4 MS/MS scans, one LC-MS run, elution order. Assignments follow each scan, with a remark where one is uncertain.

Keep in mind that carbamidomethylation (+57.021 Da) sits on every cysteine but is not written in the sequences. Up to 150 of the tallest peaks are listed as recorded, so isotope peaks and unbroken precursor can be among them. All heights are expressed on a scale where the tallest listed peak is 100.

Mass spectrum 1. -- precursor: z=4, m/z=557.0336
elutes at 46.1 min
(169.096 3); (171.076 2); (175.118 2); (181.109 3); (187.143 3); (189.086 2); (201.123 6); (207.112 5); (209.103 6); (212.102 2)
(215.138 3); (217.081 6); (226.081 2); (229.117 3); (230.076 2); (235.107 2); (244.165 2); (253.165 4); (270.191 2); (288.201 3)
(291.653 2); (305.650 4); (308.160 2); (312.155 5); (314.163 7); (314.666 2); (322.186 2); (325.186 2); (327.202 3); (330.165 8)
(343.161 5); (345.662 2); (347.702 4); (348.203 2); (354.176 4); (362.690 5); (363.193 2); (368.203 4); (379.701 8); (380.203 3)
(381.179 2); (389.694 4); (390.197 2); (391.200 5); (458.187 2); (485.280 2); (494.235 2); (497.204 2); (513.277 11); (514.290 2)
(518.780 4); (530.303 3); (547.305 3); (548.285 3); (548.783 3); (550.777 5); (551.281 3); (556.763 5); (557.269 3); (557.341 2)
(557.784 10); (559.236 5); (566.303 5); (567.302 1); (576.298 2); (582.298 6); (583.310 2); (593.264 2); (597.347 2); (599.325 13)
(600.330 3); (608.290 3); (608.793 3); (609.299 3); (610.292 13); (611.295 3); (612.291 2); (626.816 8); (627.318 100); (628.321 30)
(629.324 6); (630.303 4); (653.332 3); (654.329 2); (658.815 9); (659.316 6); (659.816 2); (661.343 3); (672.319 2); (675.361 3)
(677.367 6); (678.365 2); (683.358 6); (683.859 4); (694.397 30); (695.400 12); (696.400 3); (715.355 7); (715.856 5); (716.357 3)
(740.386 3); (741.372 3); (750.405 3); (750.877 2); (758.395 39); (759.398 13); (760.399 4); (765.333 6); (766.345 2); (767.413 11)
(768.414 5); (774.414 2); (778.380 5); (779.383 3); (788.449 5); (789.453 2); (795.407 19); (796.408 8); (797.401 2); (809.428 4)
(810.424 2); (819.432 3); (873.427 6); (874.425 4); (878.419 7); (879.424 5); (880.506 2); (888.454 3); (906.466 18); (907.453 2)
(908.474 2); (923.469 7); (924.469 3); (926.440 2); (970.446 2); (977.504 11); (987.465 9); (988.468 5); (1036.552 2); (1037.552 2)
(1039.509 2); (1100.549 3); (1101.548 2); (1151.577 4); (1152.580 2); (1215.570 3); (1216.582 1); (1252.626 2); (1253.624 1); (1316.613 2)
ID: LRENNPAITDLNDPNRPM[+15.9949]K with an M+1 precursor
Chance of being right: 98%
Peak annotations:
| m/z | ion |
|---|---|
| 391.20 | y3 |
| 547.31 | y4 |
| 661.34 | y5 |
| 758.40 | y6 |
| 379.70 | y6(2+) |
| 873.43 | y7 |
| 987.47 | y8 |
| 494.24 | y8(2+) |
| 1100.55 | y9 |
| 550.78 | y9(2+) |
| 1215.57 | y10 |
| 608.29 | y10(2+) |
| 1316.61 | y11 |
| 658.82 | y11(2+) |
| 715.36 | y12(2+) |
| 750.88 | y13(2+) |
| 270.19 | b2 |
| 513.28 | b4 |
| 627.32 | b5 |
| 314.16 | b5(2+) |
| 362.69 | b6(2+) |
| 795.41 | b7 |
| 1039.51 | b18(2+) |
| 327.20 | y3-CH4SO |
| 597.35 | y5-CH4SO |
| 694.40 | y6-CH4SO |
| 741.37 | y6-NH3 |
| 347.70 | y6-CH4SO(2+) |
| 809.43 | y7-CH4SO |
| 923.47 | y8-CH4SO |
| 970.45 | y8-NH3 |
| 1036.55 | y9-CH4SO |
| 518.78 | y9-CH4SO(2+) |
| 1151.58 | y10-CH4SO |
| 1252.63 | y11-CH4SO |
| 626.82 | y11-CH4SO(2+) |
| 683.36 | y12-CH4SO(2+) |
| 253.17 | b2-NH3 |
| 610.29 | b5-NH3 |
| 305.65 | b5-NH3(2+) |
| 354.18 | b6-NH3(2+) |
| 778.38 | b7-NH3 |
| 389.69 | b7-NH3(2+) |
| 485.28 | a4 |
| 599.33 | a5 |
| 767.41 | a7 |
| 169.10 | int. PA |
| 187.14 | int. IT-CO |
| 189.09 | int. TD-CO |
| 201.12 | int. DL-CO |
| 212.10 | int. NP |
| 215.14 | int. IT |
| 217.08 | int. TD |
| 229.12 | int. DL |
| 230.08 | int. ND |
| 312.16 | int. ITD-H2O |
| 330.17 | int. ITD |
| 343.16 | int. DLN |
| 368.20 | int. PNR |
| 458.19 | int. DLND |
| 612.29 | int. PNRPM[+15.9949] |
| 314.67 | b5(2+) 13C |
| 348.20 | y6-CH4SO(2+) 13C |
| 363.19 | b6(2+) 13C |
| 380.20 | y6(2+) 13C |
| 390.20 | b7-NH3(2+) 13C |
| 551.28 | y9(2+) 13C |
| 600.33 | a5 13C |
| 608.79 | y10(2+) 13C |
| 609.30 | y10(2+) 13C2 |
| 611.30 | b5-NH3 13C |
| 628.32 | b5 13C |
| 629.32 | b5 13C2 |
| 659.32 | y11(2+) 13C |
| 659.82 | y11(2+) 13C2 |
| 683.86 | y12-CH4SO(2+) 13C |
| 695.40 | y6-CH4SO 13C |
| 696.40 | y6-CH4SO 13C2 |
| 715.86 | y12(2+) 13C |
| 716.36 | y12(2+) 13C2 |
| 759.40 | y6 13C |
| 760.40 | y6 13C2 |
| 768.41 | a7 13C |
| 779.38 | b7-NH3 13C |
| 796.41 | b7 13C |
| 810.42 | y7-CH4SO 13C |
| 874.43 | y7 13C |
| 924.47 | y8-CH4SO 13C |
| 988.47 | y8 13C |
| 1037.55 | y9-CH4SO 13C |
| 1101.55 | y9 13C |
| 1152.58 | y10-CH4SO 13C |
| 1216.58 | y10 13C |
| 1253.62 | y11-CH4SO 13C |

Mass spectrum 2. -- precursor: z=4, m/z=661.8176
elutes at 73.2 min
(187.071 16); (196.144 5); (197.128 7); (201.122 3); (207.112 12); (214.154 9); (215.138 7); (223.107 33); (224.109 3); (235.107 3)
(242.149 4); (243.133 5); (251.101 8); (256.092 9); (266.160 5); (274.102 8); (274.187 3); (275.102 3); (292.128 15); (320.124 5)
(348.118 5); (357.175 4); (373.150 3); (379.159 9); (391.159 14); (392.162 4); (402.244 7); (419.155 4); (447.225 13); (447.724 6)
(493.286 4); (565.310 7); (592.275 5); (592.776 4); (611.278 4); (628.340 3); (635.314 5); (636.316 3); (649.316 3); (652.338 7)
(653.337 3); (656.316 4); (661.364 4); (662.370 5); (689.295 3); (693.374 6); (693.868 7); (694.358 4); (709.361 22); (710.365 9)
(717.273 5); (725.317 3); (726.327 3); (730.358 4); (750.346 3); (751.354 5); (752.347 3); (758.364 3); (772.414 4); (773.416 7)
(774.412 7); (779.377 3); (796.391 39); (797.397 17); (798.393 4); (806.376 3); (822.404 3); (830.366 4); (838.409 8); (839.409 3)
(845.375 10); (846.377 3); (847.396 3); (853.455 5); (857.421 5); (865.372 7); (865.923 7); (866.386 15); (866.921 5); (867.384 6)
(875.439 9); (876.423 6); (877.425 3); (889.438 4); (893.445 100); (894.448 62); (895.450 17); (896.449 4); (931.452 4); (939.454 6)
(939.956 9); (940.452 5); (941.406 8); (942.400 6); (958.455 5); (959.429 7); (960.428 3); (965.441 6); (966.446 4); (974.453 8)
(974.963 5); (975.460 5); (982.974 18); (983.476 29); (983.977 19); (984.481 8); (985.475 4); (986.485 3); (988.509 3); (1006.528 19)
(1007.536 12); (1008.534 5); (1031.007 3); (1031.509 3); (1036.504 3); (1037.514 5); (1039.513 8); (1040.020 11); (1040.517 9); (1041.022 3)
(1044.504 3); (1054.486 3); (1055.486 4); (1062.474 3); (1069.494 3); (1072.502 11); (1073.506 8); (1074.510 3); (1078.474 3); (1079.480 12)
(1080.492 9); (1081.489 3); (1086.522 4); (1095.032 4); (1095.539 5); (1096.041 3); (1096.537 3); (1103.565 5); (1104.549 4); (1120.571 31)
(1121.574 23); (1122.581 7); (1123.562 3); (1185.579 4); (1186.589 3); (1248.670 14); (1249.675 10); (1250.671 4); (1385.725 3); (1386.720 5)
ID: ADSYQISFSEEHKNLPSGSYQVR with an M+2 precursor
Chance of being right: 95%
Peak annotations:
| m/z | ion |
|---|---|
| 274.19 | y2 |
| 402.24 | y3 |
| 565.31 | y4 |
| 652.34 | y5 |
| 709.36 | y6 |
| 796.39 | y7 |
| 893.45 | y8 |
| 447.23 | y8(2+) |
| 1006.53 | y9 |
| 1120.57 | y10 |
| 1248.67 | y11 |
| 1385.73 | y12 |
| 822.40 | y14(2+) |
| 865.92 | y15(2+) |
| 939.45 | y16(2+) |
| 982.97 | y17(2+) |
| 1039.51 | y18(2+) |
| 187.07 | b2 |
| 274.10 | b3 |
| 635.31 | y5-NH3 |
| 875.44 | y8-H2O |
| 876.42 | y8-NH3 |
| 988.51 | y9-H2O |
| 974.45 | y17-NH3(2+) |
| 1031.01 | y18-NH3(2+) |
| 1095.03 | y19-NH3(2+) |
| 256.09 | b3-H2O |
| 419.16 | b4-H2O |
| 201.12 | int. IS |
| 207.11 | int. SF-CO |
| 214.15 | int. QI-CO |
| 223.11 | int. SY-CO |
| 235.11 | int. SF |
| 242.15 | int. QI |
| 251.10 | int. SY |
| 266.16 | int. HK |
| 292.13 | int. YQ |
| 379.16 | int. SYQ |
| 493.29 | int. HKNL |
| 224.11 | int. SY-CO 13C |
| 275.10 | b3 13C |
| 447.72 | y8(2+) 13C |
| 636.32 | y5-NH3 13C |
| 653.34 | y5 13C |
| 710.37 | y6 13C |
| 797.40 | y7 13C |
| 798.39 | y7 13C2 |
| 877.43 | y8-NH3 13C |
| 894.45 | y8 13C |
| 895.45 | y8 13C2 |
| 896.45 | y8 13C3 |
| 939.96 | y16(2+) 13C |
| 940.45 | y16(2+) 13C2 |
| 974.96 | y17-NH3(2+) 13C |
| 975.46 | y17-NH3(2+) 13C2 |
| 983.48 | y17(2+) 13C |
| 983.98 | y17(2+) 13C2 |
| 984.48 | y17(2+) 13C3 |
| 1007.54 | y9 13C |
| 1008.53 | y9 13C2 |
| 1031.51 | y18-NH3(2+) 13C |
| 1040.02 | y18(2+) 13C |
| 1040.52 | y18(2+) 13C2 |
| 1041.02 | y18(2+) 13C3 |
| 1095.54 | y19-NH3(2+) 13C |
| 1096.04 | y19-NH3(2+) 13C2 |
| 1096.54 | y19-NH3(2+) 13C3 |
| 1121.57 | y10 13C |
| 1122.58 | y10 13C2 |
| 1249.68 | y11 13C |
| 1250.67 | y11 13C2 |
| 1386.72 | y12 13C |

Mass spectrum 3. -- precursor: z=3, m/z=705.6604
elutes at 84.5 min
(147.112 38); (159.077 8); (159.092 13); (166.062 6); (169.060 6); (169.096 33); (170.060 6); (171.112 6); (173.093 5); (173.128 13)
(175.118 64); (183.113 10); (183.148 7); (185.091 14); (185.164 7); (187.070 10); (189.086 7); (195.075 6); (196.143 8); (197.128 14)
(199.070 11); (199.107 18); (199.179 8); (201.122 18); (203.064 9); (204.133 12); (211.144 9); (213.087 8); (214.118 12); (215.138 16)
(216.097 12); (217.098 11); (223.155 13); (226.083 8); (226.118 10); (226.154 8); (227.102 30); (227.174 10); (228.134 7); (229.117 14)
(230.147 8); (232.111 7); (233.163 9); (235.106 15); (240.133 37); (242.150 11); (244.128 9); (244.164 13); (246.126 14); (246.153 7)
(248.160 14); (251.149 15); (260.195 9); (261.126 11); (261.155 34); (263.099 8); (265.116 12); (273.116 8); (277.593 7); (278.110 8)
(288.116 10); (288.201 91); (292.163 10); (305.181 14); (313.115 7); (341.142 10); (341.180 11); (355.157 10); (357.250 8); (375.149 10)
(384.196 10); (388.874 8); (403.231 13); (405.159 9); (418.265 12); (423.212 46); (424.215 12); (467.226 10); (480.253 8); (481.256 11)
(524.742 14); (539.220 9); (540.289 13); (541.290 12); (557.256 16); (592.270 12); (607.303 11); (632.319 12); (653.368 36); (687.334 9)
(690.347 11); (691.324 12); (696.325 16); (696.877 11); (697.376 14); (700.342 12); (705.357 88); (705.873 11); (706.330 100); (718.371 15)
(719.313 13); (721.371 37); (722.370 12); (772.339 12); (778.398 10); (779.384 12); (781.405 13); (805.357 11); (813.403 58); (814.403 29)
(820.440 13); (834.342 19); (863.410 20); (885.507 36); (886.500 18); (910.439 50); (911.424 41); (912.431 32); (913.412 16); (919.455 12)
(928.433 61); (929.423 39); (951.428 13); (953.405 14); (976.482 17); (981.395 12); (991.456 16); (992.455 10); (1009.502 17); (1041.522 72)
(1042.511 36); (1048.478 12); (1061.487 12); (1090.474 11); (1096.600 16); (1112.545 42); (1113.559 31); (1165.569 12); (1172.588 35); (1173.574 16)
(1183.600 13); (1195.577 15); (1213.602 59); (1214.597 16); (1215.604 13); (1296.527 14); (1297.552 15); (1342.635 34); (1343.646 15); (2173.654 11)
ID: PAATTDSQETALDCLHDLR with an M+1 precursor
Chance of being right: 60%
Also possible: PAATTDSQ[+0.9840]ETALDCLHDLR - 25%
A deamidated peptide is hard to tell from a heavier isotope of the unmodified one.
Peak annotations (top candidate):
| m/z | ion |
|---|---|
| 175.12 | y1 |
| 288.20 | y2 |
| 403.23 | y3 |
| 540.29 | y4 |
| 653.37 | y5 |
| 813.40 | y6 |
| 928.43 | y7 |
| 1041.52 | y8 |
| 1112.55 | y9 |
| 1213.60 | y10 |
| 607.30 | y10(2+) |
| 1342.64 | y11 |
| 779.38 | y13(2+) |
| 169.10 | b2 |
| 240.13 | b3 |
| 341.18 | b4 |
| 557.26 | b6 |
| 772.34 | b8 |
| 1195.58 | y10-H2O |
| 929.42 | y16-NH3(2+) |
| 226.12 | int. AAT-H2O |
| 244.13 | int. AAT |
| 405.16 | int. TTDS |
| 541.29 | y4 13C |
| 814.40 | y6 13C |
| 1214.60 | y10 13C |
| 1215.60 | y10 13C2 |
| 1343.65 | y11 13C |

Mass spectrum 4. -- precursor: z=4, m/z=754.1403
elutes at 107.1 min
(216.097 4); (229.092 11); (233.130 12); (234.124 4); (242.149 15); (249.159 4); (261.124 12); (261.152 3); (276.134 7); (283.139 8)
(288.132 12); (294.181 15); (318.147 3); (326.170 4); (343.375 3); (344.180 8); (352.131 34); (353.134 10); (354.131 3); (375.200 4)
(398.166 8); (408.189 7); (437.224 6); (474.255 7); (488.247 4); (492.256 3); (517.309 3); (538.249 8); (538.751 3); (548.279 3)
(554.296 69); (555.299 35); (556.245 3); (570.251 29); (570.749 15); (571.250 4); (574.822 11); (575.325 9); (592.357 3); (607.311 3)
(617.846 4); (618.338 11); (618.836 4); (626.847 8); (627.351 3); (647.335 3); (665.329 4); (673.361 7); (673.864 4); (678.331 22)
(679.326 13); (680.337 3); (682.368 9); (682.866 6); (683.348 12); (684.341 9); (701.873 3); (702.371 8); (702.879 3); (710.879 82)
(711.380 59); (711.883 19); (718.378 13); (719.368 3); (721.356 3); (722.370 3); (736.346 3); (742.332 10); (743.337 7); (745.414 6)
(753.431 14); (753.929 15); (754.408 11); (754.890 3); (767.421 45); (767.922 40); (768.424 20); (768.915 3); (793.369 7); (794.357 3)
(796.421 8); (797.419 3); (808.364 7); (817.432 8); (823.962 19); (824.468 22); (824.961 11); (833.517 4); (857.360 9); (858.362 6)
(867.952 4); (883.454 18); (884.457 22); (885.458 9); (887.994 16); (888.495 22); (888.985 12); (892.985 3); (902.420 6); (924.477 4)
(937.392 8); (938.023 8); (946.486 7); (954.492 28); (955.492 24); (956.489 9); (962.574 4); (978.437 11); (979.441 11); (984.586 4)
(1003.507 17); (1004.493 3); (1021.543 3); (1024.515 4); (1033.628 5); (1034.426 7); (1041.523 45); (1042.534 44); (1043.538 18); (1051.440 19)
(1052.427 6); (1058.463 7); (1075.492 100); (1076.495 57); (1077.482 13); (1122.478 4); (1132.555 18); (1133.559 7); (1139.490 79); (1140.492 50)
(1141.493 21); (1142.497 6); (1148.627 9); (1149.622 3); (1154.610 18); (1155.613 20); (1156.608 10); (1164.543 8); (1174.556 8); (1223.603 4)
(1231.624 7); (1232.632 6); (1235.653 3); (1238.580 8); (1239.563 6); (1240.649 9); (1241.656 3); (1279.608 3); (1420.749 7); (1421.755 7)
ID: KPGRPAILEADSQGILQVPGQDWSM[+15.9949]FR with an M+1 precursor
Chance of being right: 85%
Peak annotations:
| m/z | ion |
|---|---|
| 742.33 | y5 |
| 857.36 | y6 |
| 1139.49 | y9 |
| 570.25 | y9(2+) |
| 683.35 | y24(4+) |
| 962.57 | b9 |
| 517.31 | b10(2+) |
| 1148.63 | b11 |
| 574.82 | b11(2+) |
| 618.34 | b12(2+) |
| 682.37 | b13(2+) |
| 1420.75 | b14 |
| 710.88 | b14(2+) |
| 474.26 | b14(3+) |
| 767.42 | b15(2+) |
| 823.96 | b16(2+) |
| 887.99 | b17(2+) |
| 492.26 | y4-CH4SO |
| 538.25 | y4-H2O |
| 678.33 | y5-CH4SO |
| 978.44 | y8-CH4SO |
| 1075.49 | y9-CH4SO |
| 1174.56 | y10-CH4SO |
| 673.36 | b13-H2O(2+) |
| 701.87 | b14-H2O(2+) |
| 702.37 | b14-NH3(2+) |
| 283.14 | int. PGQ |
| 398.17 | int. PGQD |
| 592.36 | int. PGRPAI |
| 570.75 | y9(2+) 13C |
| 571.25 | y9(2+) 13C2 |
| 575.33 | b11(2+) 13C |
| 618.84 | b12(2+) 13C |
| 673.86 | b13-H2O(2+) 13C |
| 682.87 | b13(2+) 13C |
| 702.88 | b14-NH3(2+) 13C |
| 711.38 | b14(2+) 13C |
| 711.88 | b14(2+) 13C2 |
| 743.34 | y5 13C |
| 767.92 | b15(2+) 13C |
| 768.42 | b15(2+) 13C2 |
| 824.47 | b16(2+) 13C |
| 858.36 | y6 13C |
| 888.50 | b17(2+) 13C |
| 979.44 | y8-CH4SO 13C |
| 1076.50 | y9-CH4SO 13C |
| 1140.49 | y9 13C |
| 1141.49 | y9 13C2 |
| 1142.50 | y9 13C3 |
| 1149.62 | b11 13C |
| 1421.76 | b14 13C |

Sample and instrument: Organism(s): Mytilus edulis. Sample conditions: material: digestive gland mitochondria; extract: phosphoprotein enrichment; treatment: hypoxia-reoxygenation (10 min anoxia, 15 min reoxygenation). For digestion, trypsin was used. The measurements were made on Q Exactive.